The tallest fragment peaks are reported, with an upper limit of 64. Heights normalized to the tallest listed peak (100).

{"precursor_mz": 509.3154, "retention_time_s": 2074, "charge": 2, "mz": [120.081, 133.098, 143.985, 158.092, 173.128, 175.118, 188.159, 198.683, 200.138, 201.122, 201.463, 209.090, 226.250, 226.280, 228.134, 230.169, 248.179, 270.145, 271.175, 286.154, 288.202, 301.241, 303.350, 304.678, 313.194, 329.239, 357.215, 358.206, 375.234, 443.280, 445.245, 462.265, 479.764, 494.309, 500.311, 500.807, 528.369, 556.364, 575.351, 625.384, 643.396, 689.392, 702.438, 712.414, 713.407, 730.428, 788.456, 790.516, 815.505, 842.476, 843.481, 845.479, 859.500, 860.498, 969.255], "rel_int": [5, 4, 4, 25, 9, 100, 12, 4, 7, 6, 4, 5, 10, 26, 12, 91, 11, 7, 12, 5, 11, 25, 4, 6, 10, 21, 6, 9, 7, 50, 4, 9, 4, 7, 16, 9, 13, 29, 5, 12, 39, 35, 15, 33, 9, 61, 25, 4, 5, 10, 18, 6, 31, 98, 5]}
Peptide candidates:
- (+229.16)-VNLSSIR, probability 0.99
Molecular formula: C41[13C]4H81N12[15N]O13
Calculated mass: 1016.6181 Da
Intensity explained: 66%
Bonds covered: 6 of 6
Source protein: RING finger and SPRY domain-containing protein 1 (RSPRY1, Q96DX4)
Measured neutral mass: 1016.616 Da
Residues whose order the peaks leave open: none
Fragment annotation:
175.118: y1 +R
288.202: y2 +I
375.234: y3 +S
462.265: y4 +S
575.351: y5 +L
689.392: y6 +N
329.239: b1 +(+229.16)-V
443.280: b2 +N
556.364: b3 +L
643.396: b4 +S
730.428: b5 +S
158.092: y1-17
271.175: y2-17
358.206: y3-17
625.384: b4-18
712.414: b5-18
713.407: b5-17
301.241: a1
528.369: a3
702.438: a5
500.311: precursor-18^2+
500.807: precursor-17^2+
173.128: int(LS-28)
200.138: int(NL-28)
201.122: int(LS)
228.134: int(NL)
230.169: cleaved tag

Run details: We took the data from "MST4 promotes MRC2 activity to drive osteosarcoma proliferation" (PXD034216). In terms of species, the sample is from Homo sapiens. Experimental condition: strain: SaOS-2; material: osteosarcoma cells; tmt mix: MST4 overexpression and empty vector control, three replicates each. Digestion protease: trypsin. Spectra were recorded on Orbitrap Fusion using HCD fragmentation.